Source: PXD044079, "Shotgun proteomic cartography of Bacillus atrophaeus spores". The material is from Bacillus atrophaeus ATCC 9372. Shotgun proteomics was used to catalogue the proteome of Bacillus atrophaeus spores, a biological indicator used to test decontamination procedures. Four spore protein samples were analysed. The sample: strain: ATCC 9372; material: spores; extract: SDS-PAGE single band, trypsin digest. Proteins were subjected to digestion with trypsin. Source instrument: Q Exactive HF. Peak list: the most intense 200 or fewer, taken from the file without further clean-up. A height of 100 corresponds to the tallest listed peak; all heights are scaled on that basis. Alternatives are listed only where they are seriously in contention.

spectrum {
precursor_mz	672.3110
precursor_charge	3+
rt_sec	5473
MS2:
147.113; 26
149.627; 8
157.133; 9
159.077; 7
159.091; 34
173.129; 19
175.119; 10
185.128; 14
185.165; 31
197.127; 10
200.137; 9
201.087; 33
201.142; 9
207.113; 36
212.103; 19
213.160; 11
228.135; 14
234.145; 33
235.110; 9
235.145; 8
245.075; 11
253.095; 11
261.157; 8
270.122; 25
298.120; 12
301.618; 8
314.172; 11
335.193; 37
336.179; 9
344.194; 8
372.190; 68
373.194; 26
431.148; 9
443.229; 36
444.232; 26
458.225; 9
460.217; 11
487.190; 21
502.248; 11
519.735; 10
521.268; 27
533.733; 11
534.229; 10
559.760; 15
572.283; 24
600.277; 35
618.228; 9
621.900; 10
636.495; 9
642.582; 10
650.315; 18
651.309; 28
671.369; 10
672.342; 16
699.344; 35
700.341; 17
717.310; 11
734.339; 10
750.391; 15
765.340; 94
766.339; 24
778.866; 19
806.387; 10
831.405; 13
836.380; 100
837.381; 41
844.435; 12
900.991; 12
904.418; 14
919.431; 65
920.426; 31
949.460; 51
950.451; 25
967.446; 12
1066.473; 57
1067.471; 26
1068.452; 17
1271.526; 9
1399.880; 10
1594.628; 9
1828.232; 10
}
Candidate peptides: {"YADHIVYGM(ox)LADEWTSK": "99%"}
Modifications: oxidation on M9 | Error: -1.5 ppm | Matched intensity: 54% | Cleavages seen: 13 of 16 | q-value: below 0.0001
Peak annotations: {"147.113": "y1", "157.133": "internal-LA-CO", "159.091": "immonium W", "185.128": "internal-LA", "185.165": "internal-IV-CO", "207.113": "a2", "213.160": "internal-IV", "234.145": "y2", "235.110": "b2", "245.075": "internal-DE", "253.095": "internal-DH", "335.193": "y3", "460.217": "b8^2", "487.190": "b4", "521.268": "y4", "533.733": "b9^2", "572.283": "a5", "600.277": "b5", "650.315": "y5", "699.344": "b6", "700.341": "b6+i", "765.340": "y6", "766.339": "y6+i", "836.380": "y7", "837.381": "y7+i", "919.431": "b8", "949.460": "y8", "1066.473": "b9", "1067.471": "b9+i"}